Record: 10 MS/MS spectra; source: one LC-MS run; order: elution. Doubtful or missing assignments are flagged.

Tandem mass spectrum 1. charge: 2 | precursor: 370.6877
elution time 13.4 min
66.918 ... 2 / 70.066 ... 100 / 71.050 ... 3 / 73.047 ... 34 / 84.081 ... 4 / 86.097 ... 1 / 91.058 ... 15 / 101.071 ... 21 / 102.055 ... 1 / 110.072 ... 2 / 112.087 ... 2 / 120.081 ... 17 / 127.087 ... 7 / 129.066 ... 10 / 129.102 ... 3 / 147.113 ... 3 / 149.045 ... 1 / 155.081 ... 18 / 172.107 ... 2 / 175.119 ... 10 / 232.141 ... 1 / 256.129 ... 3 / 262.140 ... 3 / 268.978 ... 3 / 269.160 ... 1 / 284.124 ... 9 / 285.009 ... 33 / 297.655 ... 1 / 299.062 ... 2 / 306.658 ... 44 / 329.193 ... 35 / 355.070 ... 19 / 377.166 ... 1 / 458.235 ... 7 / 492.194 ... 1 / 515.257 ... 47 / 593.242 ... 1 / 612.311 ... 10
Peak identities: y1 +R 175.119; y2 +G 232.141; y3 +P 329.193; y4 +E 458.235; y5 +G 515.257; y6 +P 612.311; y6 2+ 306.658; b2 +GA 129.066; y6-H2O 2+ 297.655; a2 101.071; int. PG-CO 127.087; int. PG 155.081; int. PGE 284.124; imm P 70.066; imm E 102.055; imm R-NH3 112.087
Candidate sequences: {"GAPGEPGR": "95%"}
Monoisotopic mass: 739.3613 Da | Mass error: -0.6 ppm | Protein match: Collagen type III alpha 1 chain (COL3A1, A0A8C0MYN9) | Taxon: Canis lupus | Measured neutral mass: 739.361 Da

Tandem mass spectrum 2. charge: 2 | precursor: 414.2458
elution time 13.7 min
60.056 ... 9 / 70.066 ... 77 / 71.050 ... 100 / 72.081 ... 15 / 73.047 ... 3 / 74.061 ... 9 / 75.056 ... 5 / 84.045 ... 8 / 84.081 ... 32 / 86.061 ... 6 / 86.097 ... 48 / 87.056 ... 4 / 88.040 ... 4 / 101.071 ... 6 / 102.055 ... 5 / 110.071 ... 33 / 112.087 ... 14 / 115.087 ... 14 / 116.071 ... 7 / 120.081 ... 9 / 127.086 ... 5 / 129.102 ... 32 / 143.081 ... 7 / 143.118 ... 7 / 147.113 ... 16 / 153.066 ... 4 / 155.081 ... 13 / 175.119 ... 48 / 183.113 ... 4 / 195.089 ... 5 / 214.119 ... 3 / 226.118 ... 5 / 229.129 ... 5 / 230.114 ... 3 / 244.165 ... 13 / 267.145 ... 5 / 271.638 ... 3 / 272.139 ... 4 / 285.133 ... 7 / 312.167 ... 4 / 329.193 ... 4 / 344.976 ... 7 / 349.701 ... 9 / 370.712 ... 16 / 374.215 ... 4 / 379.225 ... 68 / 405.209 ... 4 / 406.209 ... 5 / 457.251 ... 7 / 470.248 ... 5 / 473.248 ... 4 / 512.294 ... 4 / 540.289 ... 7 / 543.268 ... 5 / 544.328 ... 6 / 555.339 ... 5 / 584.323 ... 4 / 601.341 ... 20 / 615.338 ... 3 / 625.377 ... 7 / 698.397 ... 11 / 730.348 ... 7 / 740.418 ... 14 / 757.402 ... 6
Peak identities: none made
Candidate sequences: no peptide assigned
Measured neutral mass: 826.477 Da

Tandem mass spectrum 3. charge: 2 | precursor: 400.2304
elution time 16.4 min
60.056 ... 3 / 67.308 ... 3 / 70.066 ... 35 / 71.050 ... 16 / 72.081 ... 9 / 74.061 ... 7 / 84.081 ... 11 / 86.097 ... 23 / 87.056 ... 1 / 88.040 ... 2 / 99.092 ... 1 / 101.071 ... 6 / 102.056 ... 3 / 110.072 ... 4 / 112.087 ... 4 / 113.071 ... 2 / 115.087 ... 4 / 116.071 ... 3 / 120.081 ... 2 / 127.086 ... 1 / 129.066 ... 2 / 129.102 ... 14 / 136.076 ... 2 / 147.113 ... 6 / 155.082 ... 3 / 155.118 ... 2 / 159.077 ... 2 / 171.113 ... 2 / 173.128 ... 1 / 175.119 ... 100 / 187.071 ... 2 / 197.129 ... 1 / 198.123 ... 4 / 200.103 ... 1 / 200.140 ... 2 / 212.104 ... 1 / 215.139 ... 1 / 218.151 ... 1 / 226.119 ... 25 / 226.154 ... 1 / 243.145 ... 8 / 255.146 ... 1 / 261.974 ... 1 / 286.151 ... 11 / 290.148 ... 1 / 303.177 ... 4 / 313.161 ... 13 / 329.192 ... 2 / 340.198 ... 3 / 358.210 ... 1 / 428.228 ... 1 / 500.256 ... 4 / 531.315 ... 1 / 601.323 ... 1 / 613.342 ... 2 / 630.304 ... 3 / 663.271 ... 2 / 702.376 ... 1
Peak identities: none made
Candidate sequences: no peptide assigned
Measured neutral mass: 798.446 Da

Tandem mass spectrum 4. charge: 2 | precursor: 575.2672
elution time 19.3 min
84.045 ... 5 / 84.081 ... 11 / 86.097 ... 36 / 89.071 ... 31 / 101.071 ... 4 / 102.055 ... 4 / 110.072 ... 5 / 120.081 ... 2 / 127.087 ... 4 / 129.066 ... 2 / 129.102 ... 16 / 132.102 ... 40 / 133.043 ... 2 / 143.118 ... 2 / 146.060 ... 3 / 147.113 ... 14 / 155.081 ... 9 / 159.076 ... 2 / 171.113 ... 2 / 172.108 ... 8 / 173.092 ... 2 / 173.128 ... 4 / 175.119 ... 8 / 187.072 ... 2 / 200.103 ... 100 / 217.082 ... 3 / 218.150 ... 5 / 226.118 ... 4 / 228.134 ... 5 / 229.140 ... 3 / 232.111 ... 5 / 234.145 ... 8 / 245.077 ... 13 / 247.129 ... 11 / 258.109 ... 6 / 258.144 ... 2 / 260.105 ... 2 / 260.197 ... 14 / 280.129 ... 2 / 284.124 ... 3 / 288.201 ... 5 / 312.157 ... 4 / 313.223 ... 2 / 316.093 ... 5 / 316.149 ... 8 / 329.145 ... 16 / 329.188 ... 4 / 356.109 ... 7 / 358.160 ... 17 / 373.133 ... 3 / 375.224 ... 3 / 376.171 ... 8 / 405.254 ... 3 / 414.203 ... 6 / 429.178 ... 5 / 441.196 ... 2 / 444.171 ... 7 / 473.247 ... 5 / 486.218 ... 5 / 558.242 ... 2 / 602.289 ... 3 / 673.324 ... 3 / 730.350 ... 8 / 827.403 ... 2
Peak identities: none made
Candidate sequences: unassigned
Measured neutral mass: 1148.520 Da

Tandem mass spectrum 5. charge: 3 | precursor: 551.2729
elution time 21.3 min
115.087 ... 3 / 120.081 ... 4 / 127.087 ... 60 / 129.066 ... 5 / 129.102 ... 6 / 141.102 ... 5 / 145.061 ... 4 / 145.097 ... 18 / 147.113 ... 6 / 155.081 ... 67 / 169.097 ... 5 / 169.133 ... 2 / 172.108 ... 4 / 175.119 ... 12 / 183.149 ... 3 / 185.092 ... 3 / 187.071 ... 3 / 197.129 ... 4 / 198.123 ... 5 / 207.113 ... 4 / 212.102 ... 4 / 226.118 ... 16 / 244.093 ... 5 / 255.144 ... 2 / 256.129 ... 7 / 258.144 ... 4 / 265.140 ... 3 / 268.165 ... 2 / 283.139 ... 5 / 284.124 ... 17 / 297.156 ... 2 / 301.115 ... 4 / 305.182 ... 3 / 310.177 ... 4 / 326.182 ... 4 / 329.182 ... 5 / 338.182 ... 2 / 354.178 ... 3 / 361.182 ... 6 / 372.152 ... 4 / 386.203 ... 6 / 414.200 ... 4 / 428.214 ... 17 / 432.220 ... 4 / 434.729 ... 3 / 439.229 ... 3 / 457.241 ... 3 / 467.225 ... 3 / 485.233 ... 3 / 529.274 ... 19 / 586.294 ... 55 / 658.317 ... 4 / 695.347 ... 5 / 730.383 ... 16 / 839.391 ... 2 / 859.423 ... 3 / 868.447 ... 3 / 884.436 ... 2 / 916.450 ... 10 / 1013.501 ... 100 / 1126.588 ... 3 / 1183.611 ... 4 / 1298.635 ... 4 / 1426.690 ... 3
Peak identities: none made
Candidate sequences: unidentified
Measured neutral mass: 1650.797 Da

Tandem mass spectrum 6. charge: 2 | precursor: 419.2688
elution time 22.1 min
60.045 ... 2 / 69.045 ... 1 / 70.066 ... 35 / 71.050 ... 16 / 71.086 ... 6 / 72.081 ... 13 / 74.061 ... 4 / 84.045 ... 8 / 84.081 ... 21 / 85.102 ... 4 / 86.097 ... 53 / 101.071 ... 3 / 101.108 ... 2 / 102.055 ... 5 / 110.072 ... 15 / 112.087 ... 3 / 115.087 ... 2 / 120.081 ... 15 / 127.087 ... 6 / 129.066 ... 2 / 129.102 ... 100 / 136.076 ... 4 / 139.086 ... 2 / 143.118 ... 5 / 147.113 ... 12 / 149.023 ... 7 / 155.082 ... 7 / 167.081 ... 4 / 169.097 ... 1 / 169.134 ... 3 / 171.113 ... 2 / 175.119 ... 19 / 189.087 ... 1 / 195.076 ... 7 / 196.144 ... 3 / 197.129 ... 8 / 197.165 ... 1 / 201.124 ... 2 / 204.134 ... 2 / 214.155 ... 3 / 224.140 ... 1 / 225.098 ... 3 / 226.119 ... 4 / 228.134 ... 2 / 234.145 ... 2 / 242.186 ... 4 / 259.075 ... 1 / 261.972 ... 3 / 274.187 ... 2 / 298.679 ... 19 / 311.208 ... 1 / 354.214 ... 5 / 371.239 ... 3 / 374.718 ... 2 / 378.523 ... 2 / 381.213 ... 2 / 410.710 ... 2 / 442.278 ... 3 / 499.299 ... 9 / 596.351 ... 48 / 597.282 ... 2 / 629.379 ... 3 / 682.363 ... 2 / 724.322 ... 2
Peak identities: y1 +R 175.119; y2 +V 274.187; y3 +P 371.239; y4 +A 442.278; y5 +G 499.299; y6 +P 596.351; y6 2+ 298.679; b2 +LK 242.186; y3-NH3 354.214; int. PGA 226.119; imm P 70.066; imm V 72.081; imm K-NH3 84.081; imm L/I 86.097; imm K 101.108; imm R-NH3 112.087
Candidate sequences: {"LKPGAPVR": "90%"}
Monoisotopic mass: 836.5232 Da | Mass error: -0.2 ppm | Protein match: Filamin C (FLNC, A0A8C0SKS1) | Taxon: Canis lupus | Measured neutral mass: 836.523 Da

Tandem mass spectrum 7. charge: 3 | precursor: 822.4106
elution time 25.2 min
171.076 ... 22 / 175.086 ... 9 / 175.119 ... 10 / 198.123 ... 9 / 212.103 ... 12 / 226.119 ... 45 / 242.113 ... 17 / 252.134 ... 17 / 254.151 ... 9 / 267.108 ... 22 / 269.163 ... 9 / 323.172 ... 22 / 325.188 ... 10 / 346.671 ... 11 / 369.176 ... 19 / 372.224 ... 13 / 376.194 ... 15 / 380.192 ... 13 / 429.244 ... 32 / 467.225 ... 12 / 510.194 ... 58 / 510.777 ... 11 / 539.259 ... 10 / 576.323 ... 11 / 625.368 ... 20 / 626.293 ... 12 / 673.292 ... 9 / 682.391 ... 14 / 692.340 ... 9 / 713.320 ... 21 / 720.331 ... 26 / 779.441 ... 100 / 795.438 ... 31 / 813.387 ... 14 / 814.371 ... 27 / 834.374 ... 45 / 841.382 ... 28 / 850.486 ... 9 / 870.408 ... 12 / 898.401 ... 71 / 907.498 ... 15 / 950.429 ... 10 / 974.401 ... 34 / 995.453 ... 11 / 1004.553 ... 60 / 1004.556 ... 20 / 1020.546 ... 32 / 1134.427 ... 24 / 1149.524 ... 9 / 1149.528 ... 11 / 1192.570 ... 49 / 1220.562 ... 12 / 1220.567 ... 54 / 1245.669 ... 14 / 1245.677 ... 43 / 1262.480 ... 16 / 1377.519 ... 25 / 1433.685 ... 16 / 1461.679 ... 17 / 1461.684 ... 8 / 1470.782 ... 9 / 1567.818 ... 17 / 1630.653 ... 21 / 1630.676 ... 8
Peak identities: none made
Candidate sequences: unassigned
Measured neutral mass: 2464.210 Da

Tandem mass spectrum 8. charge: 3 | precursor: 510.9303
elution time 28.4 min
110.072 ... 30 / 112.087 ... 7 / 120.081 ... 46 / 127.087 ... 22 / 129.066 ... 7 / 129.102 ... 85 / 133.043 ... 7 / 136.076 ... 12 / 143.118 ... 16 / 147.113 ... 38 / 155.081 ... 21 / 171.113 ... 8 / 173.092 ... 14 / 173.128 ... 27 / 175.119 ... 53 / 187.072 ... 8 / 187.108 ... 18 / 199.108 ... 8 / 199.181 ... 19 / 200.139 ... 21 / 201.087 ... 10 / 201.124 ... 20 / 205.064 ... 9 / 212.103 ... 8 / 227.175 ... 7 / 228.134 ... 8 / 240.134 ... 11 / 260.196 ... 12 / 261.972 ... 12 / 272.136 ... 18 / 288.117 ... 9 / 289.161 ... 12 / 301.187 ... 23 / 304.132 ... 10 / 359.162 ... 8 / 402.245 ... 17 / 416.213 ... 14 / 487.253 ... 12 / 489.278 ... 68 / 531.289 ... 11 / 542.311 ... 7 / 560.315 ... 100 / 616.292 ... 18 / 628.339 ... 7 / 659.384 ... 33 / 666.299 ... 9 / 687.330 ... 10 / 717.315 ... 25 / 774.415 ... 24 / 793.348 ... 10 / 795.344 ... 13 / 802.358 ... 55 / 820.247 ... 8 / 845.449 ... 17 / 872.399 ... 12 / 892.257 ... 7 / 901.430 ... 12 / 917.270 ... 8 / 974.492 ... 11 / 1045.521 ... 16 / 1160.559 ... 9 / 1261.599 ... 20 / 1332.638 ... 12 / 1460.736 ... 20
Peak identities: none made
Candidate sequences: no reliable match
Measured neutral mass: 1529.769 Da

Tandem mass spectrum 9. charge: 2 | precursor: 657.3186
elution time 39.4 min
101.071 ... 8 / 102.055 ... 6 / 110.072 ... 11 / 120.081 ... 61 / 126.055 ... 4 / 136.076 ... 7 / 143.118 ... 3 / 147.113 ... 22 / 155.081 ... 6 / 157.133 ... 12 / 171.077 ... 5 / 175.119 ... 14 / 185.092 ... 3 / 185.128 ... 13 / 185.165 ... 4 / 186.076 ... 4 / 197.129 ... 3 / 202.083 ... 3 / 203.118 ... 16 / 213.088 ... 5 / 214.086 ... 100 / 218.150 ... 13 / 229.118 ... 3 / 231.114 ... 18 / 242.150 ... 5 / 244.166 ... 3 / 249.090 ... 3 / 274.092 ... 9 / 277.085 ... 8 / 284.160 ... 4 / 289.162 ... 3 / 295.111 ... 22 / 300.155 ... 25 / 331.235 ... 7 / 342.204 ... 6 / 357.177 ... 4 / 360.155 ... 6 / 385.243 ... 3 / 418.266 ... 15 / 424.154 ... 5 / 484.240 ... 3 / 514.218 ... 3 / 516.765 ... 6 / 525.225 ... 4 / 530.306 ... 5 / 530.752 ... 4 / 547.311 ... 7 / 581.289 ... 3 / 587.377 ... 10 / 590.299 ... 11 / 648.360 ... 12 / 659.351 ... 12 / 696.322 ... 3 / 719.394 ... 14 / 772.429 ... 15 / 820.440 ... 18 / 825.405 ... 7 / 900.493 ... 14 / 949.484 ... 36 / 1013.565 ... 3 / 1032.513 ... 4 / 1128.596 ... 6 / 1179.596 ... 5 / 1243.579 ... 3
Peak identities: none made
Candidate sequences: unassigned
Measured neutral mass: 1312.623 Da

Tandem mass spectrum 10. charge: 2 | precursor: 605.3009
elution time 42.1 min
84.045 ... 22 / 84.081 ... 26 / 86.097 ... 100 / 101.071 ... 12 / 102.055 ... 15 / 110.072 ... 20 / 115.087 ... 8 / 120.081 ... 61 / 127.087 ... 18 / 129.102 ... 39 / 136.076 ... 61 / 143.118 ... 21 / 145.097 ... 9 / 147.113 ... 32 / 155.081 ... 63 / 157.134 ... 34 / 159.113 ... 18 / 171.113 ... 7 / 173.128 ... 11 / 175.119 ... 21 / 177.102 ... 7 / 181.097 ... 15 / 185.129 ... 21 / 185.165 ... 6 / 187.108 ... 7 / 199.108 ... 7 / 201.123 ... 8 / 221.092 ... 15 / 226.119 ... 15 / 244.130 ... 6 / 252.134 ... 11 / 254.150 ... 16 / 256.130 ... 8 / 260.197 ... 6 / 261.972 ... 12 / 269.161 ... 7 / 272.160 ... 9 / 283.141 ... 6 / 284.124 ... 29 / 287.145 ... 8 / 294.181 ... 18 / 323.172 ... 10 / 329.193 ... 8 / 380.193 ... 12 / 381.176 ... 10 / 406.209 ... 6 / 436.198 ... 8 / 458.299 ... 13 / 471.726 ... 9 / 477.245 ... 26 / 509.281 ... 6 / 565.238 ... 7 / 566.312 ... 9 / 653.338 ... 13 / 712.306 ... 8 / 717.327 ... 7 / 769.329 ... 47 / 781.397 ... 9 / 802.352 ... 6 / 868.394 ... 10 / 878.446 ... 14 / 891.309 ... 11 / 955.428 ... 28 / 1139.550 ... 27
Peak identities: none made
Candidate sequences: no peptide assigned
Measured neutral mass: 1208.587 Da

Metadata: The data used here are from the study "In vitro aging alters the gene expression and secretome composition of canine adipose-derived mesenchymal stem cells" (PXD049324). Sample species: Canis lupus familiaris. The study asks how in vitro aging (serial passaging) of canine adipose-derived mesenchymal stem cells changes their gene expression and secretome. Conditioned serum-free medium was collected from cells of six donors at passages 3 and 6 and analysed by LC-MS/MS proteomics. Recorded for this sample: strain: adipose-derived mesenchymal stem cells; material: secretome (conditioned culture medium); health: healthy donor; medium: serum-free DMEM low glucose, 48 h; extract: TCA/deoxycholate protein precipitation, trypsin digest. The proteins were cleaved with trypsin. The spectra were recorded on Q Exactive Plus.